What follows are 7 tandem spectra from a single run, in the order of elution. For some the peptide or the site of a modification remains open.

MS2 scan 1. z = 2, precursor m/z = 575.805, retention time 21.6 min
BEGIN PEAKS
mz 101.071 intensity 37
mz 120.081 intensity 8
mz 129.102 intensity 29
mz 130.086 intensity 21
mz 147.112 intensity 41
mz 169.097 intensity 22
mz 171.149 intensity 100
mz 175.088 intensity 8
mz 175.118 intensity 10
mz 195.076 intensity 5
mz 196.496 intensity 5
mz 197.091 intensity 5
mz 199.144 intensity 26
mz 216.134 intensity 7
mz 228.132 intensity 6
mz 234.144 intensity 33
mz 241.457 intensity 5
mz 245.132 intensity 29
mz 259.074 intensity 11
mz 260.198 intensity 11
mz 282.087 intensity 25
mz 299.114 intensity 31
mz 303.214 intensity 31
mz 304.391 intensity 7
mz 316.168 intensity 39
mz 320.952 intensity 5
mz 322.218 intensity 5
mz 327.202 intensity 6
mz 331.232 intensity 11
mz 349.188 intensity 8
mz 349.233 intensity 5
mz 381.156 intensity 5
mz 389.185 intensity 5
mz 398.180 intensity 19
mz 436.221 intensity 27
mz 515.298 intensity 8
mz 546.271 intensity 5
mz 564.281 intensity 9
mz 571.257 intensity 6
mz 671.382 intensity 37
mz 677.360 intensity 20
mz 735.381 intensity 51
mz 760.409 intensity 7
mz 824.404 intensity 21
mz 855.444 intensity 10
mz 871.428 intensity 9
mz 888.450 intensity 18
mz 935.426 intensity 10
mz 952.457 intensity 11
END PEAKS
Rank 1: VVQM(+15.99)LQAMSK
Conf.: fairly high
Competing matches: -
Chemical formula: C48H87N13O15S2
Backbone bonds with an ion: 7 of 9
Peaks accounted for:
BEGIN PEAKS
mz 101.071 intensity 37 imm Q
mz 120.081 intensity 8 ?
mz 129.102 intensity 29 y1-H2O
mz 130.086 intensity 21 y1-NH3
mz 147.112 intensity 41 y1
mz 169.097 intensity 22 ?
mz 171.149 intensity 100 a2
mz 175.088 intensity 8 ?
mz 175.118 intensity 10 ?
mz 195.076 intensity 5 ?
mz 196.496 intensity 5 ?
mz 197.091 intensity 5 ?
mz 199.144 intensity 26 b2
mz 216.134 intensity 7 y2-H2O
mz 228.132 intensity 6 ?
mz 234.144 intensity 33 y2
mz 241.457 intensity 5 ?
mz 245.132 intensity 29 ?
mz 259.074 intensity 11 ?
mz 260.198 intensity 11 ?
mz 282.087 intensity 25 ?
mz 299.114 intensity 31 ?
mz 303.214 intensity 31 ?
mz 304.391 intensity 7 ?
mz 316.168 intensity 39 ?
mz 320.952 intensity 5 ?
mz 322.218 intensity 5 ?
mz 327.202 intensity 6 b3
mz 331.232 intensity 11 ?
mz 349.188 intensity 8 ?
mz 349.233 intensity 5 ?
mz 381.156 intensity 5 ?
mz 389.185 intensity 5 internal QM(+15.99)L
mz 398.180 intensity 19 ?
mz 436.221 intensity 27 y4
mz 515.298 intensity 8 ?
mz 546.271 intensity 5 y5-H2O
mz 564.281 intensity 9 y5
mz 571.257 intensity 6 ?
mz 671.382 intensity 37 ?
mz 677.360 intensity 20 y6
mz 735.381 intensity 51 ?
mz 760.409 intensity 7 ?
mz 824.404 intensity 21 y7
mz 855.444 intensity 10 ?
mz 871.428 intensity 9 ?
mz 888.450 intensity 18 ?
mz 935.426 intensity 10 y8-NH3
mz 952.457 intensity 11 y8
END PEAKS

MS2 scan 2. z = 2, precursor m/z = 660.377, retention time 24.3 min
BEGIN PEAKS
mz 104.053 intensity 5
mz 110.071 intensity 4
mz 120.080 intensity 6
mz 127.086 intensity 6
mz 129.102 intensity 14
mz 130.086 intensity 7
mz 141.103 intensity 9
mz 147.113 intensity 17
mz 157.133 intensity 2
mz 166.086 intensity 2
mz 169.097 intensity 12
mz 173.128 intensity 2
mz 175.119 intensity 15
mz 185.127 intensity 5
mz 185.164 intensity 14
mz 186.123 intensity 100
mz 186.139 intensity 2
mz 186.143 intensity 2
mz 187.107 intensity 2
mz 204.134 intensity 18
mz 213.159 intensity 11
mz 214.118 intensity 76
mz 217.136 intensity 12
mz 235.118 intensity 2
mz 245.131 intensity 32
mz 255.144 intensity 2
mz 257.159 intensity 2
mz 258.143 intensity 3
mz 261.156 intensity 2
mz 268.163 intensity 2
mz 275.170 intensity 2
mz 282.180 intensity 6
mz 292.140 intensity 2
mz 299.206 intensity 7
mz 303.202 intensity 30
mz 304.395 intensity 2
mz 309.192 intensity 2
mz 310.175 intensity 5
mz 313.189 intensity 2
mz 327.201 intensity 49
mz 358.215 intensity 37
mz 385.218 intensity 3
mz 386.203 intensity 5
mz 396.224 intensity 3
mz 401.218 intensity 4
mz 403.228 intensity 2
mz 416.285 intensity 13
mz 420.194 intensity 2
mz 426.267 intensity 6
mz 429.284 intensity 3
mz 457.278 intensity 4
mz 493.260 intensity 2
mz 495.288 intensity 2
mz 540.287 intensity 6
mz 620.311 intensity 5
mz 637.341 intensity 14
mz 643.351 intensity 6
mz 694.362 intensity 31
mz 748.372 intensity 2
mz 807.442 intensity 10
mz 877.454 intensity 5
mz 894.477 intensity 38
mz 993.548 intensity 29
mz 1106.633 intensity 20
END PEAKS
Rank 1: NVLVSIGPHQQK
Conf.: high
Competing matches: -
Chemical formula: C58H98N18O17
Backbone bonds with an ion: 10 of 11
Peaks accounted for:
BEGIN PEAKS
mz 104.053 intensity 5 ?
mz 110.071 intensity 4 imm H
mz 120.080 intensity 6 ?
mz 127.086 intensity 6 ?
mz 129.102 intensity 14 y1-H2O
mz 130.086 intensity 7 y1-NH3
mz 141.103 intensity 9 ?
mz 147.113 intensity 17 y1
mz 157.133 intensity 2 ?
mz 166.086 intensity 2 ?
mz 169.097 intensity 12 internal VS-H2O
mz 173.128 intensity 2 ?
mz 175.119 intensity 15 ?
mz 185.127 intensity 5 ?
mz 185.164 intensity 14 internal VL-CO
mz 186.123 intensity 100 a2
mz 186.139 intensity 2 ?
mz 186.143 intensity 2 ?
mz 187.107 intensity 2 internal VS
mz 204.134 intensity 18 ?
mz 213.159 intensity 11 internal VL
mz 214.118 intensity 76 b2
mz 217.136 intensity 12 ?
mz 235.118 intensity 2 internal PH
mz 245.131 intensity 32 ?
mz 255.144 intensity 2 ?
mz 257.159 intensity 2 y2-H2O
mz 258.143 intensity 3 y2-NH3
mz 261.156 intensity 2 ?
mz 268.163 intensity 2 internal IGP
mz 275.170 intensity 2 y2
mz 282.180 intensity 6 ?
mz 292.140 intensity 2 internal GPH
mz 299.206 intensity 7 a3
mz 303.202 intensity 30 ?
mz 304.395 intensity 2 ?
mz 309.192 intensity 2 b3-H2O
mz 310.175 intensity 5 b3-NH3
mz 313.189 intensity 2 ?
mz 327.201 intensity 49 b3
mz 358.215 intensity 37 ?
mz 385.218 intensity 3 y3-H2O
mz 386.203 intensity 5 y3-NH3
mz 396.224 intensity 3 ?
mz 401.218 intensity 4 ?
mz 403.228 intensity 2 y3
mz 416.285 intensity 13 ?
mz 420.194 intensity 2 ?
mz 426.267 intensity 6 b4
mz 429.284 intensity 3 ?
mz 457.278 intensity 4 ?
mz 493.260 intensity 2 ?
mz 495.288 intensity 2 b5-H2O
mz 540.287 intensity 6 y4
mz 620.311 intensity 5 y5-NH3
mz 637.341 intensity 14 y5
mz 643.351 intensity 6 ?
mz 694.362 intensity 31 y6
mz 748.372 intensity 2 ?
mz 807.442 intensity 10 y7
mz 877.454 intensity 5 y8-NH3
mz 894.477 intensity 38 y8
mz 993.548 intensity 29 y9
mz 1106.633 intensity 20 y10
END PEAKS

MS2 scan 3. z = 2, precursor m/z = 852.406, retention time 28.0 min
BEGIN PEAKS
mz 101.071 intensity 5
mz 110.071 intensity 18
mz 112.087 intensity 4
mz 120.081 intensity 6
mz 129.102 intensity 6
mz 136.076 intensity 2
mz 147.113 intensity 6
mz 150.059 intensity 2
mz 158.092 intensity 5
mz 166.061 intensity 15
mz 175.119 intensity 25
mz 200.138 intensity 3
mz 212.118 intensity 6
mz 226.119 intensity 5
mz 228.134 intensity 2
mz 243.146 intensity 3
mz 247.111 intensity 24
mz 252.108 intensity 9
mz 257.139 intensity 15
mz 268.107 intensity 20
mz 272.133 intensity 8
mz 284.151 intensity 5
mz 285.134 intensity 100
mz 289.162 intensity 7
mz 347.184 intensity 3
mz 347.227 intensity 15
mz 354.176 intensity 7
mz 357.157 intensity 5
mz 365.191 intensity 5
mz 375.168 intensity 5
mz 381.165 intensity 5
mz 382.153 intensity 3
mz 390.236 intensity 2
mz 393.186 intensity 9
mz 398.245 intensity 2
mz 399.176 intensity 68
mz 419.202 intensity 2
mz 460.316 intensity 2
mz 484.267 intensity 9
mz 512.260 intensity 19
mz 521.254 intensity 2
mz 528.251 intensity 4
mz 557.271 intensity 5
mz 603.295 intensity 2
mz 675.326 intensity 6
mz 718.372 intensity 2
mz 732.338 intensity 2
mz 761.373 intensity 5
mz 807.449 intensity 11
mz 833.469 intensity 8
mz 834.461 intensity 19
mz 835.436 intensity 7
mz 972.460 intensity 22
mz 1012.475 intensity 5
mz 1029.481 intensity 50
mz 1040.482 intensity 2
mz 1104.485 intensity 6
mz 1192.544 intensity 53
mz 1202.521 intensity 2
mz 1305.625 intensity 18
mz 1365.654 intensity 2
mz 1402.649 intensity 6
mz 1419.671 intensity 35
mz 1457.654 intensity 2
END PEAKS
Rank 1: FHNIYGPNGTWQGGR
Conf.: high
Competing matches: -
Chemical formula: C77H106N24O21
Backbone bonds with an ion: 9 of 14
Peaks accounted for:
BEGIN PEAKS
mz 101.071 intensity 5 imm Q
mz 110.071 intensity 18 imm H
mz 112.087 intensity 4 imm R-NH3
mz 120.081 intensity 6 imm F
mz 129.102 intensity 6 ?
mz 136.076 intensity 2 imm Y
mz 147.113 intensity 6 ?
mz 150.059 intensity 2 ?
mz 158.092 intensity 5 y1-NH3
mz 166.061 intensity 15 ?
mz 175.119 intensity 25 y1
mz 200.138 intensity 3 internal NI-CO
mz 212.118 intensity 6 ?
mz 226.119 intensity 5 ?
mz 228.134 intensity 2 internal NI
mz 243.146 intensity 3 ?
mz 247.111 intensity 24 ?
mz 252.108 intensity 9 internal HN
mz 257.139 intensity 15 a2
mz 268.107 intensity 20 ?
mz 272.133 intensity 8 y3-NH3
mz 284.151 intensity 5 ?
mz 285.134 intensity 100 b2
mz 289.162 intensity 7 y3
mz 347.184 intensity 3 ?
mz 347.227 intensity 15 ?
mz 354.176 intensity 7 ?
mz 357.157 intensity 5 ?
mz 365.191 intensity 5 internal HNI
mz 375.168 intensity 5 ?
mz 381.165 intensity 5 b3-H2O
mz 382.153 intensity 3 b3-NH3
mz 390.236 intensity 2 ?
mz 393.186 intensity 9 ?
mz 398.245 intensity 2 ?
mz 399.176 intensity 68 b3
mz 419.202 intensity 2 ?
mz 460.316 intensity 2 ?
mz 484.267 intensity 9 a4
mz 512.260 intensity 19 b4
mz 521.254 intensity 2 ?
mz 528.251 intensity 4 internal HNIY
mz 557.271 intensity 5 ?
mz 603.295 intensity 2 y5
mz 675.326 intensity 6 b5
mz 718.372 intensity 2 ?
mz 732.338 intensity 2 b6
mz 761.373 intensity 5 y7
mz 807.449 intensity 11 ?
mz 833.469 intensity 8 ?
mz 834.461 intensity 19 ?
mz 835.436 intensity 7 ?
mz 972.460 intensity 22 y9
mz 1012.475 intensity 5 ?
mz 1029.481 intensity 50 y10
mz 1040.482 intensity 2 ?
mz 1104.485 intensity 6 ?
mz 1192.544 intensity 53 y11
mz 1202.521 intensity 2 ?
mz 1305.625 intensity 18 y12
mz 1365.654 intensity 2 ?
mz 1402.649 intensity 6 y13-NH3
mz 1419.671 intensity 35 y13
mz 1457.654 intensity 2 ?
END PEAKS

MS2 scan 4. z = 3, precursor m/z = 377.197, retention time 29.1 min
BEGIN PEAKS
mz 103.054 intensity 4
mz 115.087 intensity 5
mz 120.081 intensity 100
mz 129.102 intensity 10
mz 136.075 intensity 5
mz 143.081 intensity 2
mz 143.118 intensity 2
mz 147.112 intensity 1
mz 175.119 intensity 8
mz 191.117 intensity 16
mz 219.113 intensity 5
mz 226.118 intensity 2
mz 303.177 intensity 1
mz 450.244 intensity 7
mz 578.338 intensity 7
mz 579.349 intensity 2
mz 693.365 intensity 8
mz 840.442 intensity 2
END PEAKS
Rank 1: FAAFDKFQR
Conf.: high
Competing matches: -
Chemical formula: C54H76N14O13
Backbone bonds with an ion: 7 of 8
Peaks accounted for:
BEGIN PEAKS
mz 103.054 intensity 4 ?
mz 115.087 intensity 5 internal AA-CO
mz 120.081 intensity 100 imm F
mz 129.102 intensity 10 ?
mz 136.075 intensity 5 ?
mz 143.081 intensity 2 internal AA
mz 143.118 intensity 2 ?
mz 147.112 intensity 1 ?
mz 175.119 intensity 8 y1
mz 191.117 intensity 16 a2
mz 219.113 intensity 5 b2
mz 226.118 intensity 2 ?
mz 303.177 intensity 1 y2
mz 450.244 intensity 7 y3
mz 578.338 intensity 7 y4
mz 579.349 intensity 2 ?
mz 693.365 intensity 8 y5
mz 840.442 intensity 2 y6
END PEAKS

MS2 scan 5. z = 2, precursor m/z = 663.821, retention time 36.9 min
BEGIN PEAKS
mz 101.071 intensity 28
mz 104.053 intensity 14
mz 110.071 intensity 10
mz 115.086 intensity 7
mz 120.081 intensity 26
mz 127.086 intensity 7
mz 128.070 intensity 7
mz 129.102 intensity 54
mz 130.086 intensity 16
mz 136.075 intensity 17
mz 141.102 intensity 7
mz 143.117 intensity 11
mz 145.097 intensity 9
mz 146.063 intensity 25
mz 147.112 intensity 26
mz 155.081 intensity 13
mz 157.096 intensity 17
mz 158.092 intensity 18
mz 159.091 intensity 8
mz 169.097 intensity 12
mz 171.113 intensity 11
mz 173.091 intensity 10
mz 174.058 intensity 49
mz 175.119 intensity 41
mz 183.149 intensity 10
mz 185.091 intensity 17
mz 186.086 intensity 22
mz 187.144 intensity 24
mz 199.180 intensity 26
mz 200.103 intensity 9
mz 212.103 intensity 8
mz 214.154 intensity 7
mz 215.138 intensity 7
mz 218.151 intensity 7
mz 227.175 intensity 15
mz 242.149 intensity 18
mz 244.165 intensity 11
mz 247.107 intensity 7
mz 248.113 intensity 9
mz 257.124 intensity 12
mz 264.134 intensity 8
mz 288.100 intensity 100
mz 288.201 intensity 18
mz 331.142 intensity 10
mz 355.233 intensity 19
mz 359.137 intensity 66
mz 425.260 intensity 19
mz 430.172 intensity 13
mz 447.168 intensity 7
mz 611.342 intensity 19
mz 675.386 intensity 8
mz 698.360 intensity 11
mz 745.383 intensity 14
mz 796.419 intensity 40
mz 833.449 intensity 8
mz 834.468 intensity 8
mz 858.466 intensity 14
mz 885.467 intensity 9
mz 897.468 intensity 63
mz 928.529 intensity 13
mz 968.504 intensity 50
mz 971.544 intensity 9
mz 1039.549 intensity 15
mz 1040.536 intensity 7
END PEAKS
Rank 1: (+42.01)-MNAATGQWHLR
Conf.: high
Competing matches: -
Chemical formula: C57H87N19O16S
Backbone bonds with an ion: 9 of 10
Peaks accounted for:
BEGIN PEAKS
mz 101.071 intensity 28 imm Q
mz 104.053 intensity 14 imm M
mz 110.071 intensity 10 imm H
mz 115.086 intensity 7 ?
mz 120.081 intensity 26 ?
mz 127.086 intensity 7 ?
mz 128.070 intensity 7 ?
mz 129.102 intensity 54 ?
mz 130.086 intensity 16 ?
mz 136.075 intensity 17 ?
mz 141.102 intensity 7 ?
mz 143.117 intensity 11 ?
mz 145.097 intensity 9 internal AT-CO
mz 146.063 intensity 25 a1
mz 147.112 intensity 26 ?
mz 155.081 intensity 13 internal AT-H2O
mz 157.096 intensity 17 ?
mz 158.092 intensity 18 y1-NH3
mz 159.091 intensity 8 imm W
mz 169.097 intensity 12 ?
mz 171.113 intensity 11 ?
mz 173.091 intensity 10 internal AT
mz 174.058 intensity 49 b1
mz 175.119 intensity 41 y1
mz 183.149 intensity 10 ?
mz 185.091 intensity 17 ?
mz 186.086 intensity 22 internal NA
mz 187.144 intensity 24 ?
mz 199.180 intensity 26 ?
mz 200.103 intensity 9 ?
mz 212.103 intensity 8 ?
mz 214.154 intensity 7 ?
mz 215.138 intensity 7 ?
mz 218.151 intensity 7 ?
mz 227.175 intensity 15 ?
mz 242.149 intensity 18 ?
mz 244.165 intensity 11 ?
mz 247.107 intensity 7 ?
mz 248.113 intensity 9 ?
mz 257.124 intensity 12 internal NAA
mz 264.134 intensity 8 ?
mz 288.100 intensity 100 b2
mz 288.201 intensity 18 y2
mz 331.142 intensity 10 a3
mz 355.233 intensity 19 ?
mz 359.137 intensity 66 b3
mz 425.260 intensity 19 y3
mz 430.172 intensity 13 b4
mz 447.168 intensity 7 ?
mz 611.342 intensity 19 y4
mz 675.386 intensity 8 ?
mz 698.360 intensity 11 ?
mz 745.383 intensity 14 ?
mz 796.419 intensity 40 y6
mz 833.449 intensity 8 ?
mz 834.468 intensity 8 ?
mz 858.466 intensity 14 ?
mz 885.467 intensity 9 ?
mz 897.468 intensity 63 y7
mz 928.529 intensity 13 ?
mz 968.504 intensity 50 y8
mz 971.544 intensity 9 ?
mz 1039.549 intensity 15 y9
mz 1040.536 intensity 7 ?
END PEAKS

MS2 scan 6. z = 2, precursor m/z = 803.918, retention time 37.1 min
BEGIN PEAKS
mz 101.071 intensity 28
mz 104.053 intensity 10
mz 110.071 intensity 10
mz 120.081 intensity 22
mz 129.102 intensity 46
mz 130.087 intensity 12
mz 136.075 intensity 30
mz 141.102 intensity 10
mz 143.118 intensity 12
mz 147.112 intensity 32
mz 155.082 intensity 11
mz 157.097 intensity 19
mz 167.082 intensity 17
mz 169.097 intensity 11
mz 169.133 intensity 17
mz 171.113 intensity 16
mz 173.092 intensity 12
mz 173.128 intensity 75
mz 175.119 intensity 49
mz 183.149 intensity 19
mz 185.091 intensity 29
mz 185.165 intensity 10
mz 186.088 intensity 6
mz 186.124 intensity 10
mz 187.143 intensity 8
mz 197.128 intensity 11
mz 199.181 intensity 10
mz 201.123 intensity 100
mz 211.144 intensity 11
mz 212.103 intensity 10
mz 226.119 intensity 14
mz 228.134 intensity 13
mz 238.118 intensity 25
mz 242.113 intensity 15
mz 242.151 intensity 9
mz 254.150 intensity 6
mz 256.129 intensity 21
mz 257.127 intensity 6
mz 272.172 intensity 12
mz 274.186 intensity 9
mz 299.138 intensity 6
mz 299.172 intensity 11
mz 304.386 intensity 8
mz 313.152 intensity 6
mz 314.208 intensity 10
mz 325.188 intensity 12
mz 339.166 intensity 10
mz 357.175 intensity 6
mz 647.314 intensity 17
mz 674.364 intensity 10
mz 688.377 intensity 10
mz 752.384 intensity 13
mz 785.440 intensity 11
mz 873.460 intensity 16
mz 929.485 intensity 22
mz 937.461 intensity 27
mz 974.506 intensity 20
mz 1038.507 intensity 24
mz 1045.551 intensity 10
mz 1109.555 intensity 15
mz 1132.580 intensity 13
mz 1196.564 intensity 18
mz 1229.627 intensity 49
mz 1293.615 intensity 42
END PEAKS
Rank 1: SILPSATGQSM(+15.99)LMVR
Conf.: low
Competing matches: SILPSATGQSMLM(+15.99)VR [low]
The peaks do not settle the modification site.
Peaks accounted for (best match):
BEGIN PEAKS
mz 101.071 intensity 28 imm Q
mz 104.053 intensity 10 imm M
mz 110.071 intensity 10 ?
mz 120.081 intensity 22 ?
mz 129.102 intensity 46 ?
mz 130.087 intensity 12 ?
mz 136.075 intensity 30 ?
mz 141.102 intensity 10 ?
mz 143.118 intensity 12 ?
mz 147.112 intensity 32 ?
mz 155.082 intensity 11 ?
mz 157.097 intensity 19 ?
mz 167.082 intensity 17 ?
mz 169.097 intensity 11 ?
mz 169.133 intensity 17 ?
mz 171.113 intensity 16 ?
mz 173.092 intensity 12 ?
mz 173.128 intensity 75 a2
mz 175.119 intensity 49 y1
mz 183.149 intensity 19 ?
mz 185.091 intensity 29 ?
mz 185.165 intensity 10 ?
mz 186.088 intensity 6 ?
mz 186.124 intensity 10 ?
mz 187.143 intensity 8 ?
mz 197.128 intensity 11 ?
mz 199.181 intensity 10 ?
mz 201.123 intensity 100 b2
mz 211.144 intensity 11 ?
mz 212.103 intensity 10 ?
mz 226.119 intensity 14 ?
mz 228.134 intensity 13 ?
mz 238.118 intensity 25 internal PSA-H2O
mz 242.113 intensity 15 ?
mz 242.151 intensity 9 ?
mz 254.150 intensity 6 ?
mz 256.129 intensity 21 internal PSA
mz 257.127 intensity 6 ?
mz 272.172 intensity 12 ?
mz 274.186 intensity 9 y2
mz 299.138 intensity 6 ?
mz 299.172 intensity 11 ?
mz 304.386 intensity 8 ?
mz 313.152 intensity 6 ?
mz 314.208 intensity 10 b3
mz 325.188 intensity 12 ?
mz 339.166 intensity 10 ?
mz 357.175 intensity 6 internal PSAT
mz 647.314 intensity 17 y12^2
mz 674.364 intensity 10 ?
mz 688.377 intensity 10 y6-CH4SO
mz 752.384 intensity 13 y6
mz 785.440 intensity 11 ?
mz 873.460 intensity 16 y8-CH4SO
mz 929.485 intensity 22 ?
mz 937.461 intensity 27 y8
mz 974.506 intensity 20 y9-CH4SO
mz 1038.507 intensity 24 y9
mz 1045.551 intensity 10 y10-CH4SO
mz 1109.555 intensity 15 y10
mz 1132.580 intensity 13 y11-CH4SO
mz 1196.564 intensity 18 y11
mz 1229.627 intensity 49 y12-CH4SO
mz 1293.615 intensity 42 y12
END PEAKS

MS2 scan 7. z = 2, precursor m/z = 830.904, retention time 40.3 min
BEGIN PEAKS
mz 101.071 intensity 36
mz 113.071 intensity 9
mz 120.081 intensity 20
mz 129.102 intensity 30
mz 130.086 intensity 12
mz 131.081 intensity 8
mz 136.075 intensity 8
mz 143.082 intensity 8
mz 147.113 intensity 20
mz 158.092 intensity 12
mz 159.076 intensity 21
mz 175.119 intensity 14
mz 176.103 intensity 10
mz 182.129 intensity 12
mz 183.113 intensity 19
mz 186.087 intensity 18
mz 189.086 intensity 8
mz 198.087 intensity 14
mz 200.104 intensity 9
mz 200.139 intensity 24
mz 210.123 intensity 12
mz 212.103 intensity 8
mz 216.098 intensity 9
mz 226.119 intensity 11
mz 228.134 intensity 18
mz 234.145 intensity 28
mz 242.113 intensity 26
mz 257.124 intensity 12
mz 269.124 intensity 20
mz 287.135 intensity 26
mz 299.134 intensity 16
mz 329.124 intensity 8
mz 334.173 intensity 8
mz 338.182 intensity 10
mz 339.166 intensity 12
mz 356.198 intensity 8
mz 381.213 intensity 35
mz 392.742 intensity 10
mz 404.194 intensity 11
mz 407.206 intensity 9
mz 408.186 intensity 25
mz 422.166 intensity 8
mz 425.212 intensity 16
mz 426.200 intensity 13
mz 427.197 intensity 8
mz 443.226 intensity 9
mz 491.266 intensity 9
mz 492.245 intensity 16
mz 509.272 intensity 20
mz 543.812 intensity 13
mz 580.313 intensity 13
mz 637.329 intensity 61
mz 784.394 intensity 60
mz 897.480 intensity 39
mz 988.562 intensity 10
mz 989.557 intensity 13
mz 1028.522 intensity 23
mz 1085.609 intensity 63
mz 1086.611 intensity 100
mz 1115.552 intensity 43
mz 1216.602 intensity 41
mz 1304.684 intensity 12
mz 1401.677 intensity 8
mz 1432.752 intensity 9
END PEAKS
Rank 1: ASTGQTSMLFGAQFSK
Conf.: high
Competing matches: -
Chemical formula: C72H113N19O24S
Backbone bonds with an ion: 13 of 15
Peaks accounted for:
BEGIN PEAKS
mz 101.071 intensity 36 imm Q
mz 113.071 intensity 9 ?
mz 120.081 intensity 20 imm F
mz 129.102 intensity 30 y1-H2O
mz 130.086 intensity 12 y1-NH3
mz 131.081 intensity 8 a2
mz 136.075 intensity 8 ?
mz 143.082 intensity 8 ?
mz 147.113 intensity 20 y1
mz 158.092 intensity 12 internal GQ-CO
mz 159.076 intensity 21 b2
mz 175.119 intensity 14 ?
mz 176.103 intensity 10 ?
mz 182.129 intensity 12 ?
mz 183.113 intensity 19 ?
mz 186.087 intensity 18 internal GQ
mz 189.086 intensity 8 internal ST
mz 198.087 intensity 14 ?
mz 200.104 intensity 9 internal AQ
mz 200.139 intensity 24 ?
mz 210.123 intensity 12 ?
mz 212.103 intensity 8 ?
mz 216.098 intensity 9 ?
mz 226.119 intensity 11 ?
mz 228.134 intensity 18 ?
mz 234.145 intensity 28 y2
mz 242.113 intensity 26 b3-H2O
mz 257.124 intensity 12 internal GAQ
mz 269.124 intensity 20 internal TGQ-H2O
mz 287.135 intensity 26 internal TGQ
mz 299.134 intensity 16 b4-H2O
mz 329.124 intensity 8 ?
mz 334.173 intensity 8 ?
mz 338.182 intensity 10 ?
mz 339.166 intensity 12 ?
mz 356.198 intensity 8 ?
mz 381.213 intensity 35 y3
mz 392.742 intensity 10 ?
mz 404.194 intensity 11 internal FGAQ
mz 407.206 intensity 9 ?
mz 408.186 intensity 25 ?
mz 422.166 intensity 8 ?
mz 425.212 intensity 16 ?
mz 426.200 intensity 13 ?
mz 427.197 intensity 8 b5-H2O
mz 443.226 intensity 9 ?
mz 491.266 intensity 9 y4-H2O
mz 492.245 intensity 16 y4-NH3
mz 509.272 intensity 20 y4
mz 543.812 intensity 13 ?
mz 580.313 intensity 13 y5
mz 637.329 intensity 61 y6
mz 784.394 intensity 60 y7
mz 897.480 intensity 39 y8
mz 988.562 intensity 10 ?
mz 989.557 intensity 13 ?
mz 1028.522 intensity 23 y9
mz 1085.609 intensity 63 ?
mz 1086.611 intensity 100 ?
mz 1115.552 intensity 43 y10
mz 1216.602 intensity 41 y11
mz 1304.684 intensity 12 ?
mz 1401.677 intensity 8 y13
mz 1432.752 intensity 9 ?
END PEAKS

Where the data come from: The specimen is from Prorocentrum donghaiense. The sample: material: cells (field phytoplankton); setting: coastal sea, dinoflagellate bloom area; extract: tryptic peptides, high-pH reversed-phase fraction. The enzyme used for digestion was trypsin. Instrument: Q Exactive HF (fragmentation by HCD).